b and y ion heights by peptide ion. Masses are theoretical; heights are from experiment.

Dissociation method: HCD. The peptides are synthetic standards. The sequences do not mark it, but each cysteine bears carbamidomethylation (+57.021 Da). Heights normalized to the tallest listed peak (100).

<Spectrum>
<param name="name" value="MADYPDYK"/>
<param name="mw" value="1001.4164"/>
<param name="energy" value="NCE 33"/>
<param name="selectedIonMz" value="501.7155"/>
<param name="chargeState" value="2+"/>
<mz>147.113 203.085 310.176 318.112 343.163 400.677 522.256 685.319 693.255 800.346 871.383</mz>
<y>2 53 65 43 23 3 7 100 2 20 21</y>
<label>"y1" "b2" "y2" "b3" "y5 2+" "y6 2+" "y4" "y5" "b6" "y6" "y7"</label>
</Spectrum>

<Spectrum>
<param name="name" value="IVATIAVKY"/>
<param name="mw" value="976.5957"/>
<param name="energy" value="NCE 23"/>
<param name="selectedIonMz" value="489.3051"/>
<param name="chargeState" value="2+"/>
<mz>182.081 213.160 284.197 310.176 383.229 385.245 398.768 409.245 432.763 498.329 569.366 593.366 668.434 694.413 765.451 796.529 864.519</mz>
<y>10 58 9 12 1 5 2 4 1 2 3 5 4 13 100 2 11</y>
<label>"y1" "b2" "b3" "y2" "y7 2+" "b4" "b8 2+" "y3" "y8 2+" "b5" "b6" "y5" "b7" "y6" "y7" "b8" "y8"</label>
</Spectrum>

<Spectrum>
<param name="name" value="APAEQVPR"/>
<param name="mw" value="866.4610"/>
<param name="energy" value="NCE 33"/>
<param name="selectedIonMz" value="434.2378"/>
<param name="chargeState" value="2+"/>
<mz>169.097 175.119 240.134 272.172 369.177 371.240 398.719 499.299 628.341 699.378 796.431</mz>
<y>35 9 7 18 4 10 100 25 46 86 12</y>
<label>"b2" "y1" "b3" "y2" "b4" "y3" "y7 2+" "y4" "y5" "y6" "y7"</label>
</Spectrum>

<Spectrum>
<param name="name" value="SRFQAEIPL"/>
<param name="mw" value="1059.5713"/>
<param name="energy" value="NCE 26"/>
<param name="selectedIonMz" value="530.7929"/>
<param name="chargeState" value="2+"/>
<mz>229.155 342.239 360.177 416.719 465.246 590.305 719.347 832.431</mz>
<y>100 3 2 2 2 1 29 93</y>
<label>"y2" "y3" "b6 2+" "b7 2+" "b8 2+" "b5" "b6" "b7"</label>
</Spectrum>

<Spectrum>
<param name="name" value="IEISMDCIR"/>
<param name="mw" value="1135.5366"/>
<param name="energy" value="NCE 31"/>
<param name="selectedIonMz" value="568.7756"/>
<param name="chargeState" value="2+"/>
<mz>175.119 243.134 288.203 356.218 391.170 443.250 447.712 448.234 563.261 694.301 781.333 894.417 1023.460</mz>
<y>6 83 2 3 1 1 3 15 18 23 91 100 24</y>
<label>"y1" "b2" "y2" "b3" "y6 2+" "b4" "y7 2+" "y3" "y4" "y5" "y6" "y7" "y8"</label>
</Spectrum>

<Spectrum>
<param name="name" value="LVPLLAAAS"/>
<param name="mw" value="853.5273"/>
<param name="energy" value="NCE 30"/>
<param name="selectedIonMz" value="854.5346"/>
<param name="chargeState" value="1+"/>
<mz>177.087 213.160 248.124 310.213 319.161 423.297 432.245 536.381 607.418 642.382 678.455 749.492</mz>
<y>5 21 4 35 4 44 12 39 47 100 38 14</y>
<label>"y2" "b2" "y3" "b3" "y4" "b4" "y5" "b5" "b6" "y7" "b7" "b8"</label>
</Spectrum>

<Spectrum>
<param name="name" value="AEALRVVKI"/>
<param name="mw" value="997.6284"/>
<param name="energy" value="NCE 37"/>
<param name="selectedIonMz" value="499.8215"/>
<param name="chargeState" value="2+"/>
<mz>132.102 201.087 260.197 271.158 272.124 359.265 399.782 458.334 464.303 541.309 614.435 640.378 727.519 739.446 798.556 867.541 927.599</mz>
<y>45 90 47 8 25 4 4 1 5 81 19 74 27 75 100 53 19</y>
<label>"y1" "b2" "y2" "b5 2+" "b3" "y3" "y7 2+" "y4" "y8 2+" "b5" "y5" "b6" "y6" "b7" "y7" "b8" "y8"</label>
</Spectrum>

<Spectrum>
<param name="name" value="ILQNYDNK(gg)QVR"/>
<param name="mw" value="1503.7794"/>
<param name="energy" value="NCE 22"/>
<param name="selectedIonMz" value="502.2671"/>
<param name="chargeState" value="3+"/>
<mz>175.119 227.175 274.187 322.696 355.234 379.717 402.246 437.230 469.277 518.762 552.278 575.784 639.813 644.384 696.355 747.367 758.427 873.454 1036.517 1150.560</mz>
<y>7 29 6 3 4 7 12 3 2 7 1 24 100 4 74 2 5 4 3 3</y>
<label>"y1" "b2" "y2" "y4 2+" "b3" "y5 2+" "y3" "y6 2+" "b4" "y7 2+" "b8 2+" "y8 2+" "y9 2+" "y4" "y10 2+" "b6" "y5" "y6" "y7" "y8"</label>
</Spectrum>

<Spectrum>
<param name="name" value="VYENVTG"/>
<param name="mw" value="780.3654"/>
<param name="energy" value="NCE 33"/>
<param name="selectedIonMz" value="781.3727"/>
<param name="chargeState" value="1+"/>
<mz>177.087 263.139 276.155 390.198 392.182 506.225 519.241 605.293 706.341</mz>
<y>14 100 4 4 53 88 2 47 4</y>
<label>"y2" "b2" "y3" "y4" "b3" "b4" "y5" "b5" "b6"</label>
</Spectrum>

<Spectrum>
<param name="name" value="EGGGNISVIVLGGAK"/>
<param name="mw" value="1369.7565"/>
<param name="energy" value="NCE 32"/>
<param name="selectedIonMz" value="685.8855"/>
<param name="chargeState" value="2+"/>
<mz>147.113 187.071 218.150 244.093 275.171 301.114 332.193 415.157 445.277 528.241 544.345 615.273 657.429 756.498 843.530 956.614 1070.657 1127.678 1184.700</mz>
<y>5 3 3 3 10 2 41 10 40 6 34 1 43 28 100 18 5 2 2</y>
<label>"y1" "b2" "y2" "b3" "y3" "b4" "y4" "b5" "y5" "b6" "y6" "b7" "y7" "y8" "y9" "y10" "y11" "y12" "y13"</label>
</Spectrum>

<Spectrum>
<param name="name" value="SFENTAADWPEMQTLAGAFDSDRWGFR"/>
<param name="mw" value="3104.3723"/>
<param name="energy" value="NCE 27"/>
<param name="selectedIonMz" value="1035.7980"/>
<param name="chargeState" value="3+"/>
<mz>175.119 235.108 364.150 462.228 478.193 565.288 579.241 650.278 657.305 692.823 721.315 721.389 749.365 799.889 836.342 923.448 929.439 993.960 1022.421 1042.486 1135.526 1193.039 1228.558 1256.581 1264.077 1314.600 1364.093 1371.622 1436.143</mz>
<y>9 28 10 4 7 2 13 8 3 5 3 13 2 2 4 12 5 2 3 100 64 42 52 4 29 11 8 10 2</y>
<label>"y1" "b2" "b3" "y7 2+" "b4" "y4" "b5" "b6" "y11 2+" "y12 2+" "b7" "y5" "y13 2+" "y14 2+" "b8" "y7" "y16 2+" "y17 2+" "b9" "y18 2+" "y19 2+" "y20 2+" "y21 2+" "y10" "y22 2+" "y23 2+" "b24 2+" "y24 2+" "y25 2+"</label>
</Spectrum>

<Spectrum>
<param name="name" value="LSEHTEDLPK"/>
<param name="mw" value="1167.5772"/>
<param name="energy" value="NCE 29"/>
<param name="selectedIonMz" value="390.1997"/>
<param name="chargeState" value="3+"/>
<mz>147.113 201.123 244.166 357.250 406.675 420.217 467.225 472.277 484.738 528.254 568.273 601.319 702.367 812.342 839.426</mz>
<y>20 4 100 28 3 85 5 9 9 94 5 13 46 35 22</y>
<label>"y1" "b2" "y2" "y3" "b7 2+" "y7 2+" "b4" "y4" "y8 2+" "y9 2+" "b5" "y5" "y6" "b7" "y7"</label>
</Spectrum>

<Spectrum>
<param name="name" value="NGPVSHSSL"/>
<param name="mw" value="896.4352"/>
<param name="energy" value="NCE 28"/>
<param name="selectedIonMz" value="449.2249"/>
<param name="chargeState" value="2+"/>
<mz>110.071 132.102 172.072 219.134 269.124 306.166 363.693 368.193 383.678 392.203 443.225 530.257 592.284 629.325 679.316 726.378 766.348 783.400</mz>
<y>2 20 26 11 6 4 100 1 3 26 14 63 2 37 2 50 3 18</y>
<label>"H immonium" "y1" "b2" "y2" "b3" "y3" "y7 2+" "b4" "b8 2+" "y8 2+" "y4" "y5" "b6" "y6" "b7" "y7" "b8" "y8"</label>
</Spectrum>